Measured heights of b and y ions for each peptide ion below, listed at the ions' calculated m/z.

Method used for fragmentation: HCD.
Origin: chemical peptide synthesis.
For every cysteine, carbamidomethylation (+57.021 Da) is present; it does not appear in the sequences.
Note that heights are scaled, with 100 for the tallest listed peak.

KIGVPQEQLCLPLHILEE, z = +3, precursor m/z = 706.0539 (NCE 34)
398.276 [100] "b4", 148.060 [71] "y1", 850.467 [38] "y7", 880.489 [18] "b8", 807.445 [17] "b14++"
640.330 [16] "y5", 752.430 [14] "b7", 623.388 [14] "b6", 963.551 [12] "y8", 277.103 [11] "y2"
1123.582 [11] "y9", 993.573 [9] "b9", 425.737 [9] "y7++", 863.987 [8] "b15++", 242.186 [8] "b2"
376.719 [7] "b7++", 440.748 [7] "b8++", 312.197 [5] "b6++", 495.329 [5] "b5", 497.290 [5] "b9++"
1153.603 [4] "b10", 920.529 [4] "b16++", 859.943 [4] "y14++", 577.305 [3] "b10++", 390.187 [3] "y3"
1236.666 [3] "y10", 299.208 [3] "b3", 985.051 [3] "b17++", 1266.688 [2] "b11", 633.847 [2] "b11++"
482.279 [2] "y8++", 503.271 [2] "y4", 682.374 [1] "b12++", 248.168 [1] "b5++", 562.294 [1] "y9++"

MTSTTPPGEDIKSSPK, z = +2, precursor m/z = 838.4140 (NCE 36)
1154.605 [100] "y11", 577.806 [60] "y11++", 1057.552 [43] "y10", 233.095 [32] "b2", 529.280 [24] "y10++"
244.166 [20] "y2", 960.500 [19] "y9", 659.409 [16] "y6", 546.325 [12] "y5", 418.230 [7] "y4"
1255.653 [7] "y12", 774.436 [6] "y7", 331.198 [5] "y3", 147.113 [2] "y1", 628.330 [2] "y12++"
903.478 [2] "y8", 320.127 [2] "b3", 1443.733 [1] "y14"

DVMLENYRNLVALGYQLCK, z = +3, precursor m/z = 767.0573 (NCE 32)
768.371 [100] "y6", 215.103 [76] "b2", 952.492 [72] "y8", 977.514 [44] "y16++", 346.143 [43] "b3"
1043.035 [42] "y17++", 307.143 [40] "y2", 920.972 [39] "y15++", 881.455 [38] "y7", 1135.520 [38] "b9"
1248.604 [33] "b10", 624.806 [30] "b10++", 420.228 [28] "y3", 1418.710 [24] "b12", 711.349 [21] "y5"
548.286 [21] "y4", 147.113 [19] "y1", 856.451 [19] "y14++", 568.264 [18] "b9++", 1051.560 [18] "y9"
1347.673 [14] "b11", 799.430 [5] "y13++", 1021.477 [5] "b8", 459.227 [5] "b4", 709.858 [4] "b12++"
441.231 [4] "y7++"

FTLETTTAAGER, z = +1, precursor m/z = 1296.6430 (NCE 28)
806.400 [100] "y8", 175.119 [81] "y1", 432.220 [18] "y4", 503.257 [17] "y5", 361.183 [14] "y3"
604.305 [13] "y6", 705.353 [12] "y7", 865.430 [10] "b8", 1149.575 [7] "y11", 1122.531 [7] "b11"
1048.527 [6] "y10", 491.250 [6] "b4", 936.467 [5] "b9", 592.298 [4] "b5"

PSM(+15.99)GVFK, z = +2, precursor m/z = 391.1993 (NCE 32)
147.113 [100] "y1", 294.181 [88] "y2", 684.339 [72] "y6", 450.271 [29] "y4", 185.092 [28] "b2"
389.149 [27] "b4", 488.217 [17] "b5", 597.307 [13] "y5", 332.127 [9] "b3", 393.250 [7] "y3"

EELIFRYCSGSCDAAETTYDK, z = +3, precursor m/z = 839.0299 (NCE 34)
259.092 [100] "b2", 147.113 [75] "y1", 827.378 [69] "y7", 627.298 [62] "y5", 262.140 [58] "y2"
1015.915 [44] "y17++", 425.203 [43] "y3", 898.415 [40] "y8", 756.341 [37] "y6", 526.251 [33] "y4"
372.177 [30] "b3", 1013.442 [29] "y9", 628.292 [23] "b10++"

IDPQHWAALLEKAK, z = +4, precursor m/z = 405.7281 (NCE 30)
588.372 [100] "y5", 475.287 [86] "y4", 229.118 [55] "b2", 701.456 [51] "y6", 147.113 [40] "y1"
772.493 [39] "y7", 346.245 [36] "y3", 218.150 [35] "y2", 294.689 [23] "y5++", 464.598 [20] "y12+++"
583.838 [14] "y10++", 843.530 [9] "y8", 351.231 [8] "y6++", 919.442 [7] "b8"

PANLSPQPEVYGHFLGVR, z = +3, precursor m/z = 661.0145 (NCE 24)
749.894 [100] "y13++", 793.410 [78] "y14++", 906.973 [64] "y16++", 637.338 [45] "y11++", 283.140 [40] "b3"
483.256 [32] "b5", 396.224 [27] "b4", 169.097 [22] "b2", 948.505 [20] "y8", 849.952 [18] "y15++"
942.492 [15] "y17++", 1273.669 [14] "y11", 785.442 [14] "y7", 708.367 [11] "b7", 474.756 [9] "y8++"
591.361 [7] "y5", 524.290 [7] "y9++", 364.714 [5] "y6++", 331.209 [5] "y3"

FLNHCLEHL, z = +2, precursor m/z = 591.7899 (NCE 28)
526.243 [100] "b8++", 914.419 [95] "b7", 461.714 [82] "y7++", 922.420 [80] "y7", 269.161 [55] "y2"
808.377 [46] "y6", 671.318 [44] "y5", 518.256 [39] "y8++", 261.160 [37] "b2", 404.692 [26] "y6++"
672.292 [22] "b5", 785.376 [19] "b6", 511.287 [11] "y4", 132.102 [11] "y1", 398.203 [11] "y3"
1035.504 [9] "y8", 375.203 [9] "b3"

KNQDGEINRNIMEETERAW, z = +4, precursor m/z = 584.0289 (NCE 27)
641.829 [100] "b11++", 585.286 [53] "b10++", 662.326 [38] "y5", 707.349 [33] "b12++", 771.870 [27] "b13++"
920.411 [22] "y7", 791.368 [21] "y6", 561.278 [21] "y4", 205.097 [13] "y1", 672.295 [11] "b6"
836.391 [10] "b14++", 432.235 [8] "y3", 331.666 [8] "y5++", 774.865 [7] "y12++", 710.340 [6] "b18+++"
686.660 [5] "b17+++", 486.231 [4] "b4", 831.407 [4] "y13++", 543.252 [3] "b5", 428.221 [3] "b11+++"
528.265 [3] "b9++", 390.527 [3] "b10+++", 276.134 [3] "y2", 526.229 [2] "y8++", 336.651 [2] "b6++"
591.613 [2] "b15+++", 1051.451 [1] "y8", 717.843 [1] "y11++", 785.379 [1] "b7", 243.145 [1] "b2"
371.204 [1] "b3", 272.130 [1] "b5++", 396.188 [1] "y6++", 393.193 [1] "b7++", 460.709 [1] "y7++"
735.671 [1] "y18+++", 886.915 [1] "b15++", 243.619 [1] "b4++", 471.902 [1] "b12+++"

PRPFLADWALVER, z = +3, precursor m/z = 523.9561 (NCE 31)
516.314 [100] "y4", 587.351 [87] "y5", 797.430 [80] "b7", 403.230 [64] "y3", 773.430 [30] "y6"
399.219 [28] "b7++", 611.366 [27] "b5", 492.259 [25] "b8++", 175.119 [24] "y1", 498.282 [23] "b4"
888.457 [21] "y7", 304.162 [18] "y2", 736.904 [18] "y12++", 527.777 [16] "b9++", 682.404 [15] "b6"
254.161 [12] "b2", 983.510 [12] "b8", 1054.547 [12] "b9", 258.661 [9] "y4++", 341.705 [7] "b6++"
387.219 [7] "y6++", 306.187 [6] "b5++"